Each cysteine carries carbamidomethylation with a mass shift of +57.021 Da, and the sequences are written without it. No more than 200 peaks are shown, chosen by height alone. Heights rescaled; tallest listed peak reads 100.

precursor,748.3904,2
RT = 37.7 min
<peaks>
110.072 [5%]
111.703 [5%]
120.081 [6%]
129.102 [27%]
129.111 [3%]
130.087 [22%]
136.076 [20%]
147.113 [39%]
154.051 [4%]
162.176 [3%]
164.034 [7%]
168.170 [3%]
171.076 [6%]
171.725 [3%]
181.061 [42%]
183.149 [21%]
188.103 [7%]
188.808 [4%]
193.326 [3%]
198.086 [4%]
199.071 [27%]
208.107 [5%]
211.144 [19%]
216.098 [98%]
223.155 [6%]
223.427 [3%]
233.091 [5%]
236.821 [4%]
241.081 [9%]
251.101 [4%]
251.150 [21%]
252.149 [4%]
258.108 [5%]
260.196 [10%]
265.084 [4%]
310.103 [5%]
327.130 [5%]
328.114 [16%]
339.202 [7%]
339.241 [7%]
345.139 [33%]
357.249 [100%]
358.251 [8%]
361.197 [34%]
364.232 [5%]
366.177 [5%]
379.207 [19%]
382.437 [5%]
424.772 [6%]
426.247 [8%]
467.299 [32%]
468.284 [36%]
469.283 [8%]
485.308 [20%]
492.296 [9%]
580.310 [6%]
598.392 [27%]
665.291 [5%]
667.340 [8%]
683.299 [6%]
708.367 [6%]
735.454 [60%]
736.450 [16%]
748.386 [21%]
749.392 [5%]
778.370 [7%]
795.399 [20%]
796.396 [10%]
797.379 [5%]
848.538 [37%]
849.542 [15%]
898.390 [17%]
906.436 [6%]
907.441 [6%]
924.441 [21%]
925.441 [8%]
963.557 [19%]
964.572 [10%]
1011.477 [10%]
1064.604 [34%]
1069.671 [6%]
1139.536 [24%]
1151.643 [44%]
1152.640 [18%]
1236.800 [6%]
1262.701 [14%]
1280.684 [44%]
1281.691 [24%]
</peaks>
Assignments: 147.113 y1; 260.196 y2; 357.249 y3; 485.308 y4; 598.392 y5; 735.454 y6; 848.538 y7; 424.772 y7++; 963.557 y8; 1064.604 y9; 1151.643 y10; 1280.684 y11; 216.098 b2; 345.139 b3; 898.390 b8; 1011.477 b9; 1139.536 b10; 129.102 y1-H2O; 130.087 y1-NH3; 339.241 y3-H2O; 467.299 y4-H2O; 468.284 y4-NH3; 198.086 b2-H2O; 199.071 b2-NH3; 327.130 b3-H2O; 328.114 b3-NH3; 188.103 a2; 748.386 p++; 183.149 PL-CO internal; 211.144 PL internal; 223.155 IH-CO internal; 251.150 IH internal; 258.108 QE internal; 339.202 LQP internal; 364.232 IHL internal; 366.177 DIH internal; 379.207 HLQ internal; 492.296 IHLQ internal; 110.072 immonium H; 358.251 y3 13C; 469.283 y4-NH3 13C; 849.542 y7 13C; 1152.640 y10 13C; 1281.691 y11 13C
Interpretation: SQESTDIHLQPLK (almost certain, 99%)
Modifications: none
Theoretical neutral mass: 1494.7678 Da
Error: -1.1 ppm
Explained intensity: 73%
Bonds covered: 11 of 12

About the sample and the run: Sample species: Homo sapiens. Fragment ions were generated by HCD.